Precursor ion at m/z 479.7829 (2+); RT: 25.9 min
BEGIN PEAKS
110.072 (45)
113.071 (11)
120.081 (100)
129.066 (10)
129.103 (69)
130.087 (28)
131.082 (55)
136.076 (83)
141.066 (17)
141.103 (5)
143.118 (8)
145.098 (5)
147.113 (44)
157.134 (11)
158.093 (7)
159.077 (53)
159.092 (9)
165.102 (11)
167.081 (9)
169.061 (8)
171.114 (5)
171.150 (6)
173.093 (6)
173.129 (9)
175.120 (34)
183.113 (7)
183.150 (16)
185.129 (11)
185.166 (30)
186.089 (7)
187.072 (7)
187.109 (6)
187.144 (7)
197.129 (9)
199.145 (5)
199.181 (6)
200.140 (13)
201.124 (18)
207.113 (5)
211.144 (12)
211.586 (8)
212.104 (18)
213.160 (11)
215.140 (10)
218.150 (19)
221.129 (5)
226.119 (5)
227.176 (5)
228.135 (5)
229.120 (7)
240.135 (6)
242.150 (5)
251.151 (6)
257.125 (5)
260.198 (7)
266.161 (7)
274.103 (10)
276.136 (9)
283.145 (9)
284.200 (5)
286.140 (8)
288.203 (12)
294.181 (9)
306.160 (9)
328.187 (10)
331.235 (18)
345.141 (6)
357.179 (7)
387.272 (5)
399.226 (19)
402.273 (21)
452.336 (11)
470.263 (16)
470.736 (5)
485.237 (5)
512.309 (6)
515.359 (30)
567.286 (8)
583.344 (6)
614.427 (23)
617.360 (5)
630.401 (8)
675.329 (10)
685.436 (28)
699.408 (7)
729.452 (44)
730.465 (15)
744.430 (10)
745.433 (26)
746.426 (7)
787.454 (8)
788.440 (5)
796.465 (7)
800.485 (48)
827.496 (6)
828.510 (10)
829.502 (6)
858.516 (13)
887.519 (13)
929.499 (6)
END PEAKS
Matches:
1. ASADVLALAK (high, 99%)
Mods: none; Error: +1.8 ppm; Bonds covered: 9 of 9; Measured neutral mass: 957.551 Da
Ions assigned:
* 129.103 = y1-H2O
* 131.082 = a2
* 159.077 = b2
* 800.485 = y8
* 729.452 = y7
* 147.113 = y1
* 515.359 = y5
* 130.087 = y1-NH3
* 614.427 = y6
* 402.273 = y4
* 218.150 = y2
* 399.226 = internal-ADVL
* 331.235 = y3
* 201.124 = y2-NH3
* 212.104 = b3-H2O
* 141.066 = b2-H2O
* 887.519 = y9
* 200.140 = y2-H2O
* 274.103 = internal-SAD
* 328.187 = internal-DVL
* 286.140 = internal-ADV
* 345.141 = b4
* 284.200 = internal-VLA

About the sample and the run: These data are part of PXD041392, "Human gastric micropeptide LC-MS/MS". Organism(s): Homo sapiens. Enzyme used for proteolysis: trypsin. Data were collected with HCD fragmentation on Orbitrap Fusion Lumos.